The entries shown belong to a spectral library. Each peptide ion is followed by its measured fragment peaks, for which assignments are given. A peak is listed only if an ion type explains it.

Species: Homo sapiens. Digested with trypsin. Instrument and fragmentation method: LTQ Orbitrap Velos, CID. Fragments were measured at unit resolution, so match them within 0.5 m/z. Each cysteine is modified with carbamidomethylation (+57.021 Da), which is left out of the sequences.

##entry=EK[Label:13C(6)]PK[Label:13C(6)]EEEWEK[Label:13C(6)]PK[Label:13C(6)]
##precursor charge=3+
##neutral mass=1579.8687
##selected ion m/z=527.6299
Mass	Int.	label
350.4	130	y5++
414.9	56	y6++
513.5	65	y4+
521.8	999	p-H2O+++
650.6	143	y10-H2O++
659.6	856	y10++
699.5	348	y5+
700.5	124	y5+ isotope
715.1	183	b11++
Chance of being right: 95%

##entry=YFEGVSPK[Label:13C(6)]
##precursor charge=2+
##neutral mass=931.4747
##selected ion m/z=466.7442
Mass	Int.	label
233.4	139	y2-NH3+
283.4	494	a2+
311.4	307	b2+
337.4	165	y3+
440.5	118	b3+
458.0	711	p-H2O++
493.5	238	y5+
622.5	999	y6+
623.6	95	y6+ isotope
769.6	134	y7+
Chance of being right: 95%

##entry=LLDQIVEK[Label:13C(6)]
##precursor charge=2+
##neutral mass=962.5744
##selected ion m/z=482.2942
Mass	Int.	label
199.2	193	a2+
227.2	174	b2+
282.4	38	y2+
342.4	35	b3+
381.4	47	y3+
426.0	27	y7++
470.6	96	b4+
494.4	29	y4+
583.4	37	b5+
604.6	53	y5-H2O+
622.5	82	y5+
682.5	48	b6+
737.6	999	y6+
738.5	82	y6+ isotope
811.6	65	b7+
850.6	73	y7+
Chance of being right: 99%

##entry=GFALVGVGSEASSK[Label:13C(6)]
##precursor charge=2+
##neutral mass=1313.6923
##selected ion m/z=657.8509
Mass	Int.	label
276.2	86	b3+
327.4	69	y3+
389.3	129	b4+
460.4	125	a5+
488.3	351	b5+
527.4	84	y5+ or b6-H2O+
545.4	122	b6+
556.0	83	y12++
614.5	205	y6+
616.5	83	a7+
644.6	338	b7+
645.7	140	b7+ isotope
648.8	999	p-H2O++
671.5	562	y7+
701.5	141	b8+
770.6	141	y8+ or b9-H2O+
827.6	854	y9+
828.6	127	y9+ isotope
926.6	308	y10+
988.5	141	b11+
1039.7	72	y11+
1075.7	85	b12+
Chance of being right: 99%

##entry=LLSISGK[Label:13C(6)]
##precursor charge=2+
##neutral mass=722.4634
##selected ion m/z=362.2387
Mass	Int.	label
199.4	278	a2+
227.4	328	b2+
353.5	755	p-H2O++
410.5	27	y4+
497.4	999	y5+
498.4	80	y5+ isotope
610.5	49	y6+
Chance of being right: 95%

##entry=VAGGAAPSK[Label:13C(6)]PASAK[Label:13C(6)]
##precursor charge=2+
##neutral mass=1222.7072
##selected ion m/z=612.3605
Mass	Int.	label
311.3	89	y3+
328.3	203	a5+
356.3	65	b5+
382.4	90	y4+
399.3	148	a6+ or y8++
427.4	138	b6+
434.9	71	y9++
479.5	138	y5+
527.5	672	y12++
603.1	529	p-H2O++
779.7	55	y8-H2O+
797.6	999	y8+
798.7	240	y8+ isotope
868.7	291	y9+
869.7	87	y9+ isotope
939.7	41	y10+
Chance of being right: 99%